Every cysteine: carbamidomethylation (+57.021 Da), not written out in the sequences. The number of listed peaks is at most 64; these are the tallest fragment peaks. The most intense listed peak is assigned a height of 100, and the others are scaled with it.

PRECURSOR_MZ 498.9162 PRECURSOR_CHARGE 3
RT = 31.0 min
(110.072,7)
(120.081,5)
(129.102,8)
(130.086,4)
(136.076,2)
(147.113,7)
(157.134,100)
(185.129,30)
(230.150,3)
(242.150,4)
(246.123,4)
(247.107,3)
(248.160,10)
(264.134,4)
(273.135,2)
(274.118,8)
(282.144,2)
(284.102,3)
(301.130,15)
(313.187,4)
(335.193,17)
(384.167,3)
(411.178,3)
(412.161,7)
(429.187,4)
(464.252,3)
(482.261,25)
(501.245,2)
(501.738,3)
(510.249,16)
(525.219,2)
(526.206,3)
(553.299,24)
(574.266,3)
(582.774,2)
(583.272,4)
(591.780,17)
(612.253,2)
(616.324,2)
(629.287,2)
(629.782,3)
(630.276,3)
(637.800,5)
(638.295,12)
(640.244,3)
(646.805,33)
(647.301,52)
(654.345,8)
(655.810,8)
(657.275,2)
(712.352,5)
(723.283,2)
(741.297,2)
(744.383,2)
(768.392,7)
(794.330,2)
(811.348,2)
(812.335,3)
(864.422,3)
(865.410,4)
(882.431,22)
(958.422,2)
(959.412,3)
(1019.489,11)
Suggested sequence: ALQYHNNTAFSTK 0.99
PTMs: none
Elemental formula: C66H99N19O21
Precursor error: +0.3 ppm
Source protein: Angiopoietin-related protein 7 (ANGPTL7, O43827)
Annotation:
(110.072,7) "immonium H"
(120.081,5) "immonium F"
(129.102,8) "y1-H2O"
(130.086,4) "y1-NH3"
(136.076,2) "immonium Y"
(147.113,7) "y1"
(157.134,100) "a2"
(185.129,30) "b2"
(230.150,3) "y2-H2O"
(242.150,4) "internal-LQ"
(246.123,4) "none"
(247.107,3) "none"
(248.160,10) "y2"
(264.134,4) "none"
(273.135,2) "internal-YH-CO"
(274.118,8) "none"
(282.144,2) "none"
(284.102,3) "none"
(301.130,15) "internal-YH"
(313.187,4) "b3"
(335.193,17) "y3"
(384.167,3) "none"
(411.178,3) "none"
(412.161,7) "none"
(429.187,4) "internal-QYH"
(464.252,3) "y4-H2O"
(482.261,25) "y4"
(501.245,2) "y9-H2O(2+)"
(501.738,3) "y9-NH3(2+)"
(510.249,16) "y9(2+)"
(525.219,2) "none"
(526.206,3) "none"
(553.299,24) "y5"
(574.266,3) "none"
(582.774,2) "y10-H2O(2+)"
(583.272,4) "y10-NH3(2+)"
(591.780,17) "y10(2+)"
(612.253,2) "none"
(616.324,2) "none"
(629.287,2) "none"
(629.782,3) "none"
(630.276,3) "none"
(637.800,5) "none"
(638.295,12) "none"
(640.244,3) "none"
(646.805,33) "y11-H2O(2+)"
(647.301,52) "y11-NH3(2+)"
(654.345,8) "y6"
(655.810,8) "y11(2+)"
(657.275,2) "none"
(712.352,5) "y12(2+)"
(723.283,2) "none"
(741.297,2) "none"
(744.383,2) "none"
(768.392,7) "y7"
(794.330,2) "none"
(811.348,2) "none"
(812.335,3) "none"
(864.422,3) "y8-H2O"
(865.410,4) "y8-NH3"
(882.431,22) "y8"
(958.422,2) "none"
(959.412,3) "none"
(1019.489,11) "y9"

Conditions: This sample is of Homo sapiens origin. Fragmented by HCD.